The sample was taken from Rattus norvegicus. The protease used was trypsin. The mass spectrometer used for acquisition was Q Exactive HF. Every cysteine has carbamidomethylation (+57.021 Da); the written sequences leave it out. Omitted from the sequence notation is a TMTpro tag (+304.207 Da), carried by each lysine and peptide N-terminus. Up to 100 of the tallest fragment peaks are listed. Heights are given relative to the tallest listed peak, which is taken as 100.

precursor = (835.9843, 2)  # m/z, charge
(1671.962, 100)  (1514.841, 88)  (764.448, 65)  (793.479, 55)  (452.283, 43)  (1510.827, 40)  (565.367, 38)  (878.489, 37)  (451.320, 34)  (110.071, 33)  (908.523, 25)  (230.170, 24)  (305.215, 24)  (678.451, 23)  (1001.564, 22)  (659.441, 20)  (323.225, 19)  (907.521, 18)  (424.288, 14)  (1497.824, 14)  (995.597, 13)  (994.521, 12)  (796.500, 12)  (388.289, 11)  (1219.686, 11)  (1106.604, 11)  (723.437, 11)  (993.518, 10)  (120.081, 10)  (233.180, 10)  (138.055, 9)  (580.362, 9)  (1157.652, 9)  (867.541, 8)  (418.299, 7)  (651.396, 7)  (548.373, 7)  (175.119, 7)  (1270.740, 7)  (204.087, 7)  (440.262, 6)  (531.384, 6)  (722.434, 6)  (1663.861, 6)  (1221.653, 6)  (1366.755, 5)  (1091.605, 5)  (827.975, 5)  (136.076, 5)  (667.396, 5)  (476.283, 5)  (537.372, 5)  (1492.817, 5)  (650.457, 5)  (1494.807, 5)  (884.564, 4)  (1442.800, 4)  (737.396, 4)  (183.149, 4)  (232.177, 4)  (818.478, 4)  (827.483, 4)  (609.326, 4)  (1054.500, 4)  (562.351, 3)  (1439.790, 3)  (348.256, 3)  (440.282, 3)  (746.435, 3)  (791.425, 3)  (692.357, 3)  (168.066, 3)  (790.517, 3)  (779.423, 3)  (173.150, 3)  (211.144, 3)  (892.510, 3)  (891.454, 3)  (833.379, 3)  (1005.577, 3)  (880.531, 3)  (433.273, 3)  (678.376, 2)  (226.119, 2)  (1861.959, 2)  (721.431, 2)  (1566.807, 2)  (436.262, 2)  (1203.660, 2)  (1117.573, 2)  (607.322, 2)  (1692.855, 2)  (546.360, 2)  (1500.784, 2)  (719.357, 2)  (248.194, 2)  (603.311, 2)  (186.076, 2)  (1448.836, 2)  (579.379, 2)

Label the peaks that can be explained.
y1 451.320
y2 580.362
y3 667.396
y4 764.448
y5 878.489
y6 993.518
y7 1106.604
y8 1219.686
b1 452.283
b2 565.367
b3 678.451
b4 793.479
b5 907.521
b7 1091.605
y2-H2O 562.351
y4-H2O 746.435
a1 424.288
a2 537.372
a3 650.457
immonium F 120.081
whole tag 305.215
y6 isotope 994.521

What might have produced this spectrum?
FLIDNPSEK (prob. 99%)